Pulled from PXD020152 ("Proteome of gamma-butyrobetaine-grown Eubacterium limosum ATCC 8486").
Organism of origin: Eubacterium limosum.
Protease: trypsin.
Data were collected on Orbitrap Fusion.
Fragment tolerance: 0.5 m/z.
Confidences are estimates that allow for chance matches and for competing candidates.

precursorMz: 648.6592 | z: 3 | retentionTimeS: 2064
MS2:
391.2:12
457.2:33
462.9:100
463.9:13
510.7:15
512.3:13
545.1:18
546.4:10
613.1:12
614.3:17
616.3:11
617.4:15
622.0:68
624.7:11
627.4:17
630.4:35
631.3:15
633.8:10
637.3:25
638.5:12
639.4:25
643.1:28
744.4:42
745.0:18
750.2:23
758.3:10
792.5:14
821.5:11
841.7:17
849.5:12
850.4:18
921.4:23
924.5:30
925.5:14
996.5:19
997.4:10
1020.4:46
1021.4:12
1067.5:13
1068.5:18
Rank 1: DFVDGSQTAVPLAWPANR (confidence 0.90)
Mods: none
Molecular formula: C87H130N24O27
Precursor mass error: +1.1 ppm
Backbone bonds with an ion: 5 of 17
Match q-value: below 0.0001
Residues the ladder does not order: D1-F2, V3-T8, P11-W14, P15-R18
Peak labels: y(4) (457.2), y(8) (924.5), y(8) 2+ (462.9), y(9) 2+ (512.3), y(16) 2+ (841.7), b(8) (850.4), b(9) (921.4), b(10) (1020.4), b(10) 2+ (510.7), b(14) 2+ (744.4), y(8) isotope (925.5), b(10) isotope (1021.4)